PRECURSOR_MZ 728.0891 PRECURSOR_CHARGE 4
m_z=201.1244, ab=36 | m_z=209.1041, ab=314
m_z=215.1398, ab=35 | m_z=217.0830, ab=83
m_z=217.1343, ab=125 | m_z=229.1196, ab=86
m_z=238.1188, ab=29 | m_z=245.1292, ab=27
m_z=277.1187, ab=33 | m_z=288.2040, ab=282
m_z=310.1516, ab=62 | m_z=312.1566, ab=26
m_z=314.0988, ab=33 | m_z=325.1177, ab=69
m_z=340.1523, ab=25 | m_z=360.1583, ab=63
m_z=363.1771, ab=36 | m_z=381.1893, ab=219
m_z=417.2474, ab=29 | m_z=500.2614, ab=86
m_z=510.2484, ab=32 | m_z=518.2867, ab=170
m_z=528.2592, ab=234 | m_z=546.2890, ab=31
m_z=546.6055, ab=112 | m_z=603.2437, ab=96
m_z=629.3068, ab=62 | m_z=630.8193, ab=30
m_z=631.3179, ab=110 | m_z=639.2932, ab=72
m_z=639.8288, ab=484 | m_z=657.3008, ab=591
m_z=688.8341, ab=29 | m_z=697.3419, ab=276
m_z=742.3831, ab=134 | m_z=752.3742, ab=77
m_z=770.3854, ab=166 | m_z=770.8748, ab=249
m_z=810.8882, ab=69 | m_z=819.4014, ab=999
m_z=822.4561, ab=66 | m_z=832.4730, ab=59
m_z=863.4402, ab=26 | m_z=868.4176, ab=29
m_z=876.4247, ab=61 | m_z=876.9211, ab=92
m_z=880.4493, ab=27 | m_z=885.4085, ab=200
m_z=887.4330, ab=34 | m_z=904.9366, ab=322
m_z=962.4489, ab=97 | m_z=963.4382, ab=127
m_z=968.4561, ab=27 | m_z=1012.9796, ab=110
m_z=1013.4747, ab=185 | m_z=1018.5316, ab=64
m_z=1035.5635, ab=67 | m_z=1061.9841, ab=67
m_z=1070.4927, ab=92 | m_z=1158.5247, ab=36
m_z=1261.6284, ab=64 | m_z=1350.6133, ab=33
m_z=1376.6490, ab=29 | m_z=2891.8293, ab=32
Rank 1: HATAFELDTDGNPFDQDIYGREELR - firm
Chemical formula: C126H185N35O45 | Precursor error: +0.3 ppm | Intensity explained: 90% | Protein match: Serpin H1 (SERPINH1, P50454) | Protein positions: 353-377
Annotation: 288.2040 [y2 +LR]; 417.2474 [y3 +E]; 546.2890 [y4 +E]; 1035.5635 [y8]; 518.2867 [y8 2+]; 639.8288 [y10 2+ +QD]; 697.3419 [y11 2+ +D]; 770.8748 [y12 2+ +F]; 819.4014 [y13 2+ +P]; 546.6055 [y13 3+]; 876.4247 [y14 2+ +N]; 904.9366 [y15 2+ +G]; 962.4489 [y16 2+ +D]; 1012.9796 [y17 2+ +T]; 1070.4927 [y18 2+ +D]; 209.1041 [b2 +HA]; 310.1516 [b3 +T]; 381.1893 [b4 +A]; 528.2592 [b5 +F]; 657.3008 [b6 +E]; 770.3854 [b7 +L]; 885.4085 [b8 +D]; 742.3831 [y6-NH3]; 1018.5316 [y8-NH3]; 1261.6284 [y10-NH3]; 630.8193 [y10-H2O 2+]; 631.3179 [y10-NH3 2+]; 1376.6490 [y11-NH3]; 688.8341 [y11-NH3 2+]; 810.8882 [y13-NH3 2+]; 363.1771 [b4-H2O]; 510.2484 [b5-H2O]; 639.2932 [b6-H2O]; 752.3742 [b7-H2O]; 968.4561 [b9-H2O]; 500.2614 [a5]; 629.3068 [a6]; 201.1244 [internal-LD-CO]; 217.0830 [internal-DT]; 217.1343 [internal-PF-CO]; 229.1196 [internal-LD]; 245.1292 [internal-PF]; 277.1187 [internal-FE]; 360.1583 [internal-PFD]; 603.2437 [internal-PFDQD]; 876.9211 [y14 2+ M+1]; 1013.4747 [y17 2+ M+1]

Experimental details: The sample is from Homo sapiens. Sample conditions: material: cultured colon cancer cells; method: Q Exactive LC-MS/MS. Fragmented using HCD.